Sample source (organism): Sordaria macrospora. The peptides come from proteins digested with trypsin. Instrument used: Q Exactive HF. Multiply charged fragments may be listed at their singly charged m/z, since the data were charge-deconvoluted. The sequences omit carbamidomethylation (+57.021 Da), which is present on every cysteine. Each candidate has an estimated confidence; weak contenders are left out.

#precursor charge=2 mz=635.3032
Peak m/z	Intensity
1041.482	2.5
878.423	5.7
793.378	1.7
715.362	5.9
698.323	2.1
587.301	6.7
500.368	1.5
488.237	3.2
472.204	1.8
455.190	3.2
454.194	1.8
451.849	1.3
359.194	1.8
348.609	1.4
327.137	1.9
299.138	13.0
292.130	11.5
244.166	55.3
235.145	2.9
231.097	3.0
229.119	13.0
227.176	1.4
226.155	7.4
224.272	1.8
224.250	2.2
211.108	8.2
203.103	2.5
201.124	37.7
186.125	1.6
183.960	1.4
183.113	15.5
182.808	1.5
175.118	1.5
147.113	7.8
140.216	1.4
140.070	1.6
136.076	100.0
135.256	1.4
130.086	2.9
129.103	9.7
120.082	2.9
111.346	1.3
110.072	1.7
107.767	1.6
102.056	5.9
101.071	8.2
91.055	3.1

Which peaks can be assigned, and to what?
147.11	y(1) +K
244.17	y(2) +P
359.19	y(3) +D
488.24	y(4) +E
587.30	y(5) +V
715.36	y(6) +Q
878.42	y(7) +Y
1041.48	y(8) +Y
229.12	b(2) +EV
129.10	y(1)-H2O
130.09	y(1)-NH3
226.16	y(2)-H2O
698.32	y(6)-NH3
211.11	b(2)-H2O
102.06	a(1)
201.12	a(2)
292.13	int. YQ
455.19	int. YYQ
472.20	int. QVED
101.07	immonium Q
136.08	immonium Y

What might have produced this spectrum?
1) EVYYQVEDPK (confidence 99%)